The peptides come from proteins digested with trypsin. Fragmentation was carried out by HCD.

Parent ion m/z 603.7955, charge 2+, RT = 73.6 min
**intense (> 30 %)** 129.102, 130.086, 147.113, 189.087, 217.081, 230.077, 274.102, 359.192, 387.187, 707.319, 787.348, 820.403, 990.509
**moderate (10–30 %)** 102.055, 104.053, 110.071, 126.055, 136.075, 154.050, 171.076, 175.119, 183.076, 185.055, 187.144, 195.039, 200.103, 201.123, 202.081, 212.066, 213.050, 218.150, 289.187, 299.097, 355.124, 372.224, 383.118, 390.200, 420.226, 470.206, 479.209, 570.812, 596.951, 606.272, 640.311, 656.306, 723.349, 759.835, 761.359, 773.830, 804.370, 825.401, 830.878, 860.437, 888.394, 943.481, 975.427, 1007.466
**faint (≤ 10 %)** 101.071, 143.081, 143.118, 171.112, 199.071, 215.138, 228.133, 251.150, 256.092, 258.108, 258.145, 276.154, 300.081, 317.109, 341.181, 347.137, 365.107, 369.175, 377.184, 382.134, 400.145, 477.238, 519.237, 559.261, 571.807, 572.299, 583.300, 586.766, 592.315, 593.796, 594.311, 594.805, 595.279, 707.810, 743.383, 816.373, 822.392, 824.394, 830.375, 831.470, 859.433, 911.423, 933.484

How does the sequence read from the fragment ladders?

The precursor, m/z 603.7955 with charge state 2+, has neutral mass 1205.576 Da.

With water plus a proton (19.018) as the starting point, the y ladder from the C-terminus reads:
y1 147.113: +128.095 = K
y2 276.154: +129.041 = E
y3 390.200: +114.046 = N
y4 519.237: +129.037 = E
y5 606.272: +87.035 = S
y6 707.319: +101.047 = T
y7 820.403: +113.084 = L/I
y8 933.484: +113.081 = L/I
y9 990.509: +57.025 = G
End of the y ladder to MH+: 216.07 = possibly D + T, or E + S

b series, N-terminal residue first, counted from a proton (1.007):
b2 217.081: +216.074 = possibly D + T, or E + S
b3 274.102: +57.021 = G
b4 387.187: +113.085 = L/I

The steps fix {216.074}GLLTSENEK, where a mass stands for residues that they leave open. Read L as L or I.

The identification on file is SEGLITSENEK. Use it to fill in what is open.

- SE: calculated 216.075, observed 216.074
Calculated mass 1205.578 Da; observed 1205.576 Da.

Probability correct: 0.99
Marked peaks: y6 = 707.32, b3 = 274.10, y7 = 820.40, b2 = 217.08, a2 = 189.09, y1 = 147.11, y9 = 990.51, y1-H2O = 129.10, a4 = 359.19, b4 = 387.19, y1-NH3 = 130.09, y5 = 606.27, immonium E = 102.06, internal-IT-CO = 187.14, y3 = 390.20, internal-GL-CO = 143.12, b4-H2O = 369.18, prec-NH3²⁺ = 595.28, internal-IT = 215.14, internal-GL = 171.11, y4 = 519.24, y8 = 933.48, b3-H2O = 256.09, y2 = 276.15, b2-H2O = 199.07, y2-H2O = 258.15